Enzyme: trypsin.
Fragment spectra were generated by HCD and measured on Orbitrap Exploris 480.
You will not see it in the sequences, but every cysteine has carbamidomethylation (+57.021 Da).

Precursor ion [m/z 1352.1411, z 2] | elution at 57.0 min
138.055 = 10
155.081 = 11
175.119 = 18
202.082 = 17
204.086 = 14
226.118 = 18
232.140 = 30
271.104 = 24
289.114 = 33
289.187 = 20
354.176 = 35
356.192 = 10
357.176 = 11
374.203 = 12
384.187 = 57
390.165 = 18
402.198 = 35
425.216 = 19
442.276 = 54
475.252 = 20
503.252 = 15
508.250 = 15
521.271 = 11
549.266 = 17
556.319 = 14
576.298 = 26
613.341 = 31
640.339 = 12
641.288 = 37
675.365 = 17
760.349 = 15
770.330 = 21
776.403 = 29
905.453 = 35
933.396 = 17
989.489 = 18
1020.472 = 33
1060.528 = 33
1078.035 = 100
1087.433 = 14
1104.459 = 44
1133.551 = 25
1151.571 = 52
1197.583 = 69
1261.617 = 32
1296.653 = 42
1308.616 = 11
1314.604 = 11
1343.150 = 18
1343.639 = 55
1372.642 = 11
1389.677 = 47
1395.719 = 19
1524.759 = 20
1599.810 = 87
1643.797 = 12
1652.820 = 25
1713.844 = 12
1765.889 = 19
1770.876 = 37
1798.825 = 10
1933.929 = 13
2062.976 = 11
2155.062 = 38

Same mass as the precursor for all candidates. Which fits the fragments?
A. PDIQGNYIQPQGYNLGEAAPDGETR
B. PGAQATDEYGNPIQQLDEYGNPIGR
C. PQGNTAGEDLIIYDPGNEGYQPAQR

Select B (PGAQATDEYGNPIQQLDEYGNPIGR).

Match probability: 99%
Matched peaks:
155.081  b2+
175.119  y1+
226.118  b3+
232.140  y2+
354.176  b4+
357.176  QLD internal
425.216  b5+
442.276  y4+
508.250  b6-H2O+
556.319  y5+
613.341  y6+
641.288  b7+
770.330  b8+
776.403  y7+
905.453  y8+
933.396  b9+
1020.472  y9+
1087.433  b11-NH3+
1104.459  b11+
1133.551  y10+
1261.617  y11+
1314.604  b13+
1372.642  y12-NH3+
1389.677  y12+
1599.810  y14+
1713.844  y15+
1770.876  y16+
1798.825  b17+
1933.929  y17+
2062.976  y18+